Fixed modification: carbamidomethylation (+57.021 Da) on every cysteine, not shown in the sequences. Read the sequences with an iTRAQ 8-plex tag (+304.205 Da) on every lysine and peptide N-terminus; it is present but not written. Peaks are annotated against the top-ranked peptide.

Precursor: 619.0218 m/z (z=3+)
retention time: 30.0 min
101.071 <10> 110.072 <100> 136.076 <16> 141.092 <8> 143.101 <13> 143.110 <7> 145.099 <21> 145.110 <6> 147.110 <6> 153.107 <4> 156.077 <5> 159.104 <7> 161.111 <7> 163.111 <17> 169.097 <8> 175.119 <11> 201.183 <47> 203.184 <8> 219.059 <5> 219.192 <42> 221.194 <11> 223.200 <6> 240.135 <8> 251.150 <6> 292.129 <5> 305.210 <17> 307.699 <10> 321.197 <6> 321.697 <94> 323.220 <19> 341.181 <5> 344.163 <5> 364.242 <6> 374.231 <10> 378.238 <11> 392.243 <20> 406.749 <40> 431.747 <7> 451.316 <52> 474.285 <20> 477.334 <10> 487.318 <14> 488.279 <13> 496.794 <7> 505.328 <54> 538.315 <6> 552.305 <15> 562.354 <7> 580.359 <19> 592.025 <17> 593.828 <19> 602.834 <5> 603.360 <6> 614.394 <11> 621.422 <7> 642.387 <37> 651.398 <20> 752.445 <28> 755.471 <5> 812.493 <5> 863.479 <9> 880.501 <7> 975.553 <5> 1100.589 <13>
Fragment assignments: 110.07 is immonium H; 321.70 is b3^2+; 505.33 is b2; 451.32 is y1; 406.75 is b5^2+; 642.39 is b3; 752.45 is y4; 651.40 is y3; 392.24 is b1; 580.36 is y2; 593.83 is b8-18^2+; 305.21 is whole tag; 136.08 is immonium Y; 552.31 is b7^2+; 487.32 is b2-18; 1100.59 is y7; 488.28 is b6^2+; 378.24 is b4^2+; 614.39 is a3; 101.07 is immonium Q; 477.33 is a2; 863.48 is y5-17; 562.35 is y2-18; 431.75 is y5-18^2+; 880.50 is y5; 251.15 is internal-IH; 812.49 is b5; 602.83 is b8^2+; 292.13 is internal-YQ; 755.47 is b4; 975.55 is b6
Candidate: SIHIGYQTAEK - 0.99
Intensity explained: 64% | Cleavages seen: 10 of 10 | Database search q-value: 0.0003 | Organism: Penaeus vannamei | Precursor neutral mass: 1854.044 Da | Residues the ladder does not order: none

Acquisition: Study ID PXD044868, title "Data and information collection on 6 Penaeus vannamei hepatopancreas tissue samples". The sample was prepared from Penaeus vannamei. Recorded for this sample: material: hepatopancreas; treatment: white spot syndrome virus infection; time: 12 h post infection. Proteins were proteolysed with trypsin. The instrument was Q Exactive HF.